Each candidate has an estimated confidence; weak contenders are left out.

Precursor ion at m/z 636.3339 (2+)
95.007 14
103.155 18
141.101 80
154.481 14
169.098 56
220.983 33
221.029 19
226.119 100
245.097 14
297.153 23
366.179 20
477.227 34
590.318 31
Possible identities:
  [Delta:H(2)C(2)]-AAGASAQVLGSEGK (prob. 40%)
Measured neutral mass: 1270.653 Da
What each peak is: 141.101 [a2]; 169.098 [b2]; 226.119 [b3]; 297.153 [b4]; 366.179 [b5-H2O]; 477.227 [y5]; 590.318 [y6]

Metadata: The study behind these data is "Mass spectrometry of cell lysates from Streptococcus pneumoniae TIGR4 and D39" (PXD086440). Organisms in this study: Streptococcus pneumoniae TIGR4 and Streptococcus pneumoniae D39. The sample: strain: D39; genotype: wild type; material: cell lysate; extract: size-exclusion fractions 4-5, >10 kDa, SDS-PAGE band. Protein cleavage by trypsin. Instrument and fragmentation method: Q Exactive HF, HCD.